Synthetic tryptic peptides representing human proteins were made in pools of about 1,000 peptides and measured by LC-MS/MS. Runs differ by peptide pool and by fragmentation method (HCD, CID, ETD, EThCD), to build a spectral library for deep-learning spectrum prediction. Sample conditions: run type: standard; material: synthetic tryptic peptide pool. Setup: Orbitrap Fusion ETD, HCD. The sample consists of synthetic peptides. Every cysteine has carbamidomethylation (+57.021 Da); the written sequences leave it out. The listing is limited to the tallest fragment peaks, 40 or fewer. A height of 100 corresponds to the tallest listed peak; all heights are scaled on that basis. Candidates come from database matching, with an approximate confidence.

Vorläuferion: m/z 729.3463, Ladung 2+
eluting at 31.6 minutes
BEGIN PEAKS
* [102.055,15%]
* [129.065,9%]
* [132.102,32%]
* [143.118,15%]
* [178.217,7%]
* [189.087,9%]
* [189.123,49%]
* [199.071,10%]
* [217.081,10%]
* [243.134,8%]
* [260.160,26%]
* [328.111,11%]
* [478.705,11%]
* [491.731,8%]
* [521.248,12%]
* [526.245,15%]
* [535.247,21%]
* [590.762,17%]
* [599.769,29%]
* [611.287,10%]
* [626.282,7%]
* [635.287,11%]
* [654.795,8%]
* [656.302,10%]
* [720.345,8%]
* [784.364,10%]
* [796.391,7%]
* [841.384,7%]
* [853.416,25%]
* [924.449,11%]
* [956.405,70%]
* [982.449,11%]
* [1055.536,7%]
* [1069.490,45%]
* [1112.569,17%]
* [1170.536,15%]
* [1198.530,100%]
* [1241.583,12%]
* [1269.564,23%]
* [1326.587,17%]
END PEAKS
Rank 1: DTEGPRQGDLEAGL
P(correct): 99%
Not ruled out: none
Mods: none
Precursor mass error: -0.9 ppm
Cleavages seen: 11 of 13
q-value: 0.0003
Measured neutral mass: 1456.678 Da
Peptide ends: one end was not made by the enzyme
Annotation:
- imm(E), 102.06
- int AG, 129.07
- y1, 132.10
- a2, 189.09
- y2, 189.12
- b2-H2O, 199.07
- b2, 217.08
- int LE, 243.13
- y3, 260.16
- b3-H2O, 328.11
- b9++, 478.71
- b10-H2O++, 526.25
- b10++, 535.25
- b11-H2O++, 590.76
- b11++, 599.77
- b12-H2O++, 626.28
- b12++, 635.29
- b13-H2O++, 654.80
- b6, 656.30
- precursor-H2O++, 720.35
- b7, 784.36
- b8, 841.38
- b9, 956.41
- y10, 1055.54
- b10, 1069.49
- y11, 1112.57
- a11, 1170.54
- b11, 1198.53
- a12, 1241.58
- b12, 1269.56
- b13, 1326.59